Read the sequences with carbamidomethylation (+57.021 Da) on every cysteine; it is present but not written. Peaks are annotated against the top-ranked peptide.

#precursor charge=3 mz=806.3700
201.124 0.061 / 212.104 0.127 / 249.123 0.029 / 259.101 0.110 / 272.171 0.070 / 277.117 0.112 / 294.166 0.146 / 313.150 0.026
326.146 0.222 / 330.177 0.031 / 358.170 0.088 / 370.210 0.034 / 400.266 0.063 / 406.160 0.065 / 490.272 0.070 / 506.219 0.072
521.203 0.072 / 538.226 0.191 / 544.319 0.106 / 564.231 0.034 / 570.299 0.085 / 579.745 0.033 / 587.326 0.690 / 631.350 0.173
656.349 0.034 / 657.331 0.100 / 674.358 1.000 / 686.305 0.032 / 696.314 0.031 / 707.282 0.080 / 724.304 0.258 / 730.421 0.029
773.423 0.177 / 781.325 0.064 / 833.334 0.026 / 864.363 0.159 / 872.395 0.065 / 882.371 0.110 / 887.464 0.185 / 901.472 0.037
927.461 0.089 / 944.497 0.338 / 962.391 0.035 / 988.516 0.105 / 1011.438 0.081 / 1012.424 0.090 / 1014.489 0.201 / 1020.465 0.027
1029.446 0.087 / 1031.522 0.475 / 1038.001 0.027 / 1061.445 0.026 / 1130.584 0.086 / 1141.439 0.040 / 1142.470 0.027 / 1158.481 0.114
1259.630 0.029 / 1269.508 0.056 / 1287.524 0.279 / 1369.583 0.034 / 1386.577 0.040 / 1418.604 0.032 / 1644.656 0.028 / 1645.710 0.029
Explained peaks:
- y4, 490.272
- y5 +P, 587.326
- y5^2+, 294.166
- y6 +S, 674.358
- y7 +V, 773.423
- y8 +N, 887.464
- y9 +G, 944.497
- y10 +S, 1031.522
- y11 +V, 1130.584
- y12 +E, 1259.630
- b2 +PN, 212.104
- b3 +N, 326.146
- b5 +PD, 538.226
- b6 +W, 724.304
- b7 +G, 781.325
- b8 +T, 882.371
- b9 +F, 1029.446
- b10 +E, 1158.481
- b11 +E, 1287.524
- y5-NH3, 570.299
- y6-H2O, 656.349
- y6-NH3, 657.331
- y9-NH3, 927.461
- y10-NH3, 1014.489
- b5-NH3, 521.203
- b6-NH3, 707.282
- b8-H2O, 864.363
- b9-H2O, 1011.438
- b9-NH3, 1012.424
- b11-H2O, 1269.508
- b12-NH3, 1369.583
- internal TF, 249.123
- internal SGN, 259.101
- internal FE, 277.117
- internal VSGN, 358.170
- internal FEE, 406.160
Candidates: {"PNNPDWGTFEEVSGNVSPGTR[Deamidated]R": "toss-up", "PNNPDWGTFEEVSGNVSPGTRR[Deamidated]": "toss-up"}
Same sequence; the site is what is uncertain.
From protein: Fibrinogen alpha chain (FGA, P02671)

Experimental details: This one is from Homo sapiens. Sample details: material: exosomes (extracellular vesicles) from AML blasts; clinical group: acute myeloid leukemia; method: LC-MS/MS, Q Exactive. Peptides were generated by digestion with trypsin. These are HCD spectra.